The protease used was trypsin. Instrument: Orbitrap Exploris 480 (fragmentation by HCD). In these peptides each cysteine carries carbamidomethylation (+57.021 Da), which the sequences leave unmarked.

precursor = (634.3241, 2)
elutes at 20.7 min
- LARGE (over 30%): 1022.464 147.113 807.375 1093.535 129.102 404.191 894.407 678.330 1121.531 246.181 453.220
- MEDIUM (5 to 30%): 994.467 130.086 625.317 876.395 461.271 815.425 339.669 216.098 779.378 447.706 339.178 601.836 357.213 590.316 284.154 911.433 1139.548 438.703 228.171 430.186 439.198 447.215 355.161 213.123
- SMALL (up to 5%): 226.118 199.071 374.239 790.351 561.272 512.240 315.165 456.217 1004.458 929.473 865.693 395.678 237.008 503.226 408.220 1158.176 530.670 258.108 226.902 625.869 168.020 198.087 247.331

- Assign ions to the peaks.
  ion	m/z
y1+ +K	147.11
y2+ +V	246.18
y3+ +Q	374.24
y4+ +S	461.27
y5+ +E	590.32
y7+ +PQ	815.43
y7++	408.22
y8+ +N	929.47
b3+ +[-17.0265]-QAR	339.18
b4+ +N	453.22
b6+ +PQ	678.33
b6++	339.67
b7+ +E	807.38
b7++	404.19
b8+ +S	894.41
b8++	447.71
b9+ +Q	1022.46
b10+ +V	1121.53
b10++	561.27
y1-H2O+	129.10
y1-NH3+	130.09
y2-H2O+	228.17
y3-NH3+	357.21
b7-NH3+	790.35
b7-NH3++	395.68
b8-H2O+	876.40
b8-H2O++	438.70
b8-NH3++	439.20
b9-H2O+	1004.46
b9-NH3++	503.23
a7+	779.38
a9+	994.47
a10+	1093.54
parent-H2O++	625.32
internal-SQ-H2O	198.09
internal-SQ	216.10
internal-PQ	226.12
internal-QE	258.11
internal-SQV	315.17
internal-PQE	355.16

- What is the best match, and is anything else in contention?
  [-17.0265]-QARNPQESQVK, 0.99

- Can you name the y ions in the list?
  y1, y2, y3, y4, y5, y7 and y8.

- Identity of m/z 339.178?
  The signal at m/z 339.178 is annotated b3+: the first 3 residues (QAR), charge 1+.

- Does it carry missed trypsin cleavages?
  Count: 1. Location: after R3.

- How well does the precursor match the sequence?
  By calculation the m/z is 634.3231, which means an error of +1.6 ppm.